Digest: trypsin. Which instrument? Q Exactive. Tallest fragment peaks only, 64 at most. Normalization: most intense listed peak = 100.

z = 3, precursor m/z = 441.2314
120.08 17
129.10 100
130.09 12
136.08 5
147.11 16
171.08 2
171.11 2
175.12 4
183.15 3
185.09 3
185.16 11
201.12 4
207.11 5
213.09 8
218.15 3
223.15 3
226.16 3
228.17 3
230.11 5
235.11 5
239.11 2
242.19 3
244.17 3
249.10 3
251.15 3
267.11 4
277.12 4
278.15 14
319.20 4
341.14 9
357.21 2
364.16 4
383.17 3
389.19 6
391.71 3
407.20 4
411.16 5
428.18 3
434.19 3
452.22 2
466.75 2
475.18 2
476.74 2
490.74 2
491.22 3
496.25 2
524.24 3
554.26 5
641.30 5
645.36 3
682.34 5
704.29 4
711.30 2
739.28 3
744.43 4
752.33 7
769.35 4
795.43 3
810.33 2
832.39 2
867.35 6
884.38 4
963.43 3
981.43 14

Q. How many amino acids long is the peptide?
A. The peptide is 11 residues long.

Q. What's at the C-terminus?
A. Lysine, K.

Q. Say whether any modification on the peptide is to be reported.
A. No modification to report.

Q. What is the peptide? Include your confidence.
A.
1. IVKPDQSFEMK | high

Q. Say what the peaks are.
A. 120.08: imm. F | 129.10: y1-H2O | 130.09: y1-NH3 | 147.11: y1 | 185.16: a2 | 278.15: y2 | 341.14: int PDQ | 389.19: y3-H2O | 407.20: y3 | 428.18: int PDQS | 491.22: y8++ | 554.26: y4 | 641.30: y5 | 704.29: int PDQSFE | 752.33: y6-NH3 | 769.35: y6 | 867.35: y7-NH3 | 884.38: y7 | 963.43: y8-H2O | 981.43: y8